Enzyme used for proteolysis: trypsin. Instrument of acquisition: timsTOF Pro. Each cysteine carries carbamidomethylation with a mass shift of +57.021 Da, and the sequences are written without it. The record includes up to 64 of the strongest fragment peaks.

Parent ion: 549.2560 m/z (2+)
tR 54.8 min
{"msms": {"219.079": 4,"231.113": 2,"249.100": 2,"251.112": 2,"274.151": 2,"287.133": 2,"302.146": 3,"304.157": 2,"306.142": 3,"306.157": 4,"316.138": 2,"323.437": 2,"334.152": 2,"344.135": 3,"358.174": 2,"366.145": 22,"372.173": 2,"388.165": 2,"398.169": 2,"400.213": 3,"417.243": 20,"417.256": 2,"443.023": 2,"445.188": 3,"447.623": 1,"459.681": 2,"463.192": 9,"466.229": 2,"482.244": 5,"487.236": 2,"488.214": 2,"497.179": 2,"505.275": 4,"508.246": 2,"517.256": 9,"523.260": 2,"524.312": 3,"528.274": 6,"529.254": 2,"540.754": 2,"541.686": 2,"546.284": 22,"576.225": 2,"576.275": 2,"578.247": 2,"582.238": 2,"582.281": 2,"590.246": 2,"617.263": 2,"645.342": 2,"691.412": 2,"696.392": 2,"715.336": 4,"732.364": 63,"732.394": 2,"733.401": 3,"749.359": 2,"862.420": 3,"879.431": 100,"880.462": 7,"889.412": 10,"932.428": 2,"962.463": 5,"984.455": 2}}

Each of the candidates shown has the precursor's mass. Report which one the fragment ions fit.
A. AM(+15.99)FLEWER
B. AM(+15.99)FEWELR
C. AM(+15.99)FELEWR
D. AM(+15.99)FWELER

AM(+15.99)FWELER, option D.

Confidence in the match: near certain, 99%
Explained peaks: y2 = 304.157 | y3 = 417.243 | y4 = 546.284 | y5 = 732.364 | y6 = 879.431 | b2 = 219.079 | b3 = 366.145 | y2-NH3 = 287.133 | y3-NH3 = 400.213 | y4-H2O = 528.274 | y4-NH3 = 529.254 | y5-NH3 = 715.336 | y5-NH3^2 = 358.174 | y7-CH4SO = 962.463 | b3-CH4SO = 302.146 | b5-CH4SO = 617.263 | p-CH4SO^2 = 517.256 | int(FW-CO) = 306.157 | int(FW) = 334.152 | int(ELE) = 372.173 | int(FWE-H2O) = 445.188 | int(FWE) = 463.192 | int(FWEL) = 576.275